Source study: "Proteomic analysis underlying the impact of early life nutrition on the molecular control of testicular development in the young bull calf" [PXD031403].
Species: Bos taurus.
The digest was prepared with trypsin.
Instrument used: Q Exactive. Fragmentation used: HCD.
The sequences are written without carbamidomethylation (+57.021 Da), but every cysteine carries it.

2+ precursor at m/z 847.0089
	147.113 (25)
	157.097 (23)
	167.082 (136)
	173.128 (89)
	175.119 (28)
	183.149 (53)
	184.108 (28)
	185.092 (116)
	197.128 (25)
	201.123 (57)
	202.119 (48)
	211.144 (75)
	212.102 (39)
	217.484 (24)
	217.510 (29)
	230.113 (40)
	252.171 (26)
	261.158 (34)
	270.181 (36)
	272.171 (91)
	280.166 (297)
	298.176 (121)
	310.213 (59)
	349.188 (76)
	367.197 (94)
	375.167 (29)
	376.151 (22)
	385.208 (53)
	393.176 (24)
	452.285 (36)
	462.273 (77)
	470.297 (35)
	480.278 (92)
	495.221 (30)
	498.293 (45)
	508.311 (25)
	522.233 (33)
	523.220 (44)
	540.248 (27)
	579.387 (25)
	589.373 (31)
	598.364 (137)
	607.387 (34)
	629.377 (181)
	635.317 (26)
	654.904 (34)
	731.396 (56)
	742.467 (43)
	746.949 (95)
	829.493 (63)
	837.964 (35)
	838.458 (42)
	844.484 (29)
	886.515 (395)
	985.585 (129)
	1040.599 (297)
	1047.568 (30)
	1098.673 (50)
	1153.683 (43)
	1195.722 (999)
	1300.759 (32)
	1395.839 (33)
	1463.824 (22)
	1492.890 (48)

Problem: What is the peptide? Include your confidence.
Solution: SLPSLPLVGSLPFLPR (99%)

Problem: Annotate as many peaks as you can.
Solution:
175.119	y1
272.171	y2
629.377	y5
742.467	y6
829.493	y7
886.515	y8
985.585	y9
1098.673	y10
1195.722	y11
598.364	y11 2+
654.904	y12 2+
1395.839	y13
1492.890	y14
746.949	y14 2+
201.123	b2
298.176	b3
385.208	b4
498.293	b5
280.166	b3-H2O
367.197	b4-H2O
480.278	b5-H2O
173.128	a2
270.181	a3
470.297	a5
157.097	VG internal
167.082	PS-H2O internal
183.149	LP-CO internal
185.092	PS internal
211.144	LP internal
261.158	FL internal
310.213	PLV internal
508.311	PSLPL internal

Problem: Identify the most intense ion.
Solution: The ion y11 gives the peak at m/z 1195.722; it corresponds to the last 11 residues (PLVGSLPFLPR), charge 1+.

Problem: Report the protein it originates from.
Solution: Steroid 17-alpha-hydroxylase/17,20 lyase (CYP17A1, P05185), residues 30 to 45; it is shared, with other genes numbering 1.

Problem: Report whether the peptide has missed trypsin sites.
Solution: None were missed.